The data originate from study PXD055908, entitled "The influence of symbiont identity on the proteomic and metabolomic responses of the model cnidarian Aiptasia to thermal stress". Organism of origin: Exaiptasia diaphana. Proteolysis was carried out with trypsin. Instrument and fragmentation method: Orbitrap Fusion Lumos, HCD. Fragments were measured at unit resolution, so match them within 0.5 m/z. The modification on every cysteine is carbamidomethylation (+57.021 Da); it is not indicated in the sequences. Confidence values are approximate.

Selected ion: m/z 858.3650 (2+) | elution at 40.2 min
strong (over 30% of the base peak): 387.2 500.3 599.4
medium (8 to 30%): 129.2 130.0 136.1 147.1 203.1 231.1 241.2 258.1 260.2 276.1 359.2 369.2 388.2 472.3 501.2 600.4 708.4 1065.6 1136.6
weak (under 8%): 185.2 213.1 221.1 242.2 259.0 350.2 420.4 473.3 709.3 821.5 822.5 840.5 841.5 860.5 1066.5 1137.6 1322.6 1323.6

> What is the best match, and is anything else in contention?
TEYGEADEICQCIK
Confidence in the match: very strong

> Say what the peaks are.
129.2 = y1-H2O, 136.1 = imm Y, 147.1 = y1, 203.1 = a2, 213.1 = b2-H2O, 231.1 = b2, 260.2 = y2, 420.4 = y3, 708.4 = y5, 821.5 = y6, 1065.6 = y8, 1066.5 = y8 M+1, 1136.6 = y9, 1137.6 = y9 M+1, 1322.6 = y11, 1323.6 = y11 M+1

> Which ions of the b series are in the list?
b2.

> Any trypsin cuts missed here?
No missed sites.

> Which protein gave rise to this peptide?
methylmalonyl-CoA mutase (A0A913XP54), residues 584 to 597.

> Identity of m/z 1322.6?
The ion observed at m/z 1322.6 is y11. It represents the last 11 residues (GEADEICQCIK), charge 1+.